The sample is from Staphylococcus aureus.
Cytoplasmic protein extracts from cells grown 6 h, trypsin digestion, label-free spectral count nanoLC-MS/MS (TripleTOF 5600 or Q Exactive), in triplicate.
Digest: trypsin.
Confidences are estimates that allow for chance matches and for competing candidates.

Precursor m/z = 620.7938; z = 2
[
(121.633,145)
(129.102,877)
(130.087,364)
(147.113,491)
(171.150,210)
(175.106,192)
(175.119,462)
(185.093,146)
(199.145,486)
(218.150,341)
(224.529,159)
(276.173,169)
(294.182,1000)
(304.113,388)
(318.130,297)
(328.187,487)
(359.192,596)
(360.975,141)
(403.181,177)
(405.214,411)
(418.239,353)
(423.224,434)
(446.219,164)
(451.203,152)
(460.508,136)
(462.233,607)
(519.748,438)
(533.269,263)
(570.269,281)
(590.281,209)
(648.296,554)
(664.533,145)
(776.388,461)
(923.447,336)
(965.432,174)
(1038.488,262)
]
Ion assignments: 175.106: a2, 175.119: y1, 185.093: b2-H2O, 318.130: b3, 418.239: y3, 462.233: y7²⁺, 519.748: y8²⁺, 533.269: y4, 570.269: y9²⁺, 648.296: y5, 776.388: y6, 1038.488: y8
Top hit: TTDFKDDKDR
Confidence in the match: very high, 99%
Not ruled out: n/a
Chemical formula: C51H81N15O21 | Precursor mass error: -0.1 ppm | Cleavages seen: 8 of 9 | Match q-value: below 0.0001 | Neutral mass: 1239.573 Da